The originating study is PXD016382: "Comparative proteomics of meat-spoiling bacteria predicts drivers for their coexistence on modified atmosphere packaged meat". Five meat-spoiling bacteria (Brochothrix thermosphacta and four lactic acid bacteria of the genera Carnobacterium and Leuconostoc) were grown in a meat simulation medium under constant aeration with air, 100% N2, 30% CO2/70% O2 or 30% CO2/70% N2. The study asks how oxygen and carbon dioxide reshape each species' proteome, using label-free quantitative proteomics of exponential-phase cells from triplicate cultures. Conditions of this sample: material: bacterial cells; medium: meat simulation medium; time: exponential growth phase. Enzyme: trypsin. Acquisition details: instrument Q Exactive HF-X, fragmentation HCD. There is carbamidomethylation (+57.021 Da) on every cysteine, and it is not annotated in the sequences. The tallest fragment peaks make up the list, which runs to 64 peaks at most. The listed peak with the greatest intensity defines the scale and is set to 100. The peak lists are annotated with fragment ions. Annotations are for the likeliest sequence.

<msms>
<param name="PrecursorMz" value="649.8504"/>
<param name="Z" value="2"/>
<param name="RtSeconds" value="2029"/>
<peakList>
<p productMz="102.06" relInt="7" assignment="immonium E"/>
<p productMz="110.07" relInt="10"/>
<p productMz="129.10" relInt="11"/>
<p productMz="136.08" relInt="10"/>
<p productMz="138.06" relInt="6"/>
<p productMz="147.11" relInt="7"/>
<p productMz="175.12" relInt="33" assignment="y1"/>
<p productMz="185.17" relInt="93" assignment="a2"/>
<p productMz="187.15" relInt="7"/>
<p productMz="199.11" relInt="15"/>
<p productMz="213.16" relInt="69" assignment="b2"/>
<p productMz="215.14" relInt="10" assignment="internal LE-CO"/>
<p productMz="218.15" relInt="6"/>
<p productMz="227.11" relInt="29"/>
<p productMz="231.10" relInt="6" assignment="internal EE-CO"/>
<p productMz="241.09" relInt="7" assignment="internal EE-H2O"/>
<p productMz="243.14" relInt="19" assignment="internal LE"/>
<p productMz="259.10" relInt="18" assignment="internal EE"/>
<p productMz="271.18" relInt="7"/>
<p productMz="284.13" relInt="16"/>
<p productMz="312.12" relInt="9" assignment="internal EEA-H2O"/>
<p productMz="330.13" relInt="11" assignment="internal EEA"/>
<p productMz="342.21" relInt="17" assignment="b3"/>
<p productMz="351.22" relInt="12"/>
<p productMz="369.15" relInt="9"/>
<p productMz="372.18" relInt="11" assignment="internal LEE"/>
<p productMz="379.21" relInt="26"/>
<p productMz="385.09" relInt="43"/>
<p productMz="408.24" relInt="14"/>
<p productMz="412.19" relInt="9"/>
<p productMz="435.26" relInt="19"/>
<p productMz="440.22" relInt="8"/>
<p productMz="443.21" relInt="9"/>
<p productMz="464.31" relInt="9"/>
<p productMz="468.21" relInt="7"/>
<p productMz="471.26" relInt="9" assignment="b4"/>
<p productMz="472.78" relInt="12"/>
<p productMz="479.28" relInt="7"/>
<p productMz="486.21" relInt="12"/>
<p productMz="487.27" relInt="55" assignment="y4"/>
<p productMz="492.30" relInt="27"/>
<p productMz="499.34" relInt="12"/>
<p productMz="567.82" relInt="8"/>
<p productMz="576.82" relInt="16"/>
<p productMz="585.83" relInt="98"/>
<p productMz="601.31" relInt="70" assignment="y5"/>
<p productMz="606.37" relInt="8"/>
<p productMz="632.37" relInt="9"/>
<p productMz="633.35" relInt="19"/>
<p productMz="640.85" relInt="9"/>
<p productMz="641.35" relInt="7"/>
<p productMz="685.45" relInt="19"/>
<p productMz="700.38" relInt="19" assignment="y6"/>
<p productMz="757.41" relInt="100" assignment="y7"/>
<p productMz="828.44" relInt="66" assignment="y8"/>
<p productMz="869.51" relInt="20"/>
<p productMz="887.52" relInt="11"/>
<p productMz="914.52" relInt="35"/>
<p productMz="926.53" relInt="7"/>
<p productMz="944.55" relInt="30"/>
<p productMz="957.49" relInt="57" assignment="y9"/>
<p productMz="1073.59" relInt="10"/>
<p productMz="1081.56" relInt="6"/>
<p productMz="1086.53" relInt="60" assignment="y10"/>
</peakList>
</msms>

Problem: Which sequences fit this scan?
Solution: VLEEAGVNPNTR 0.99

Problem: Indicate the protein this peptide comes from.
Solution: Small ribosomal subunit protein uS13 (rpsM, A0A1D2JVK1, Brochothrix thermosphacta), residues 33 to 44.

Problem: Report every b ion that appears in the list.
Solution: b2, b3 and b4.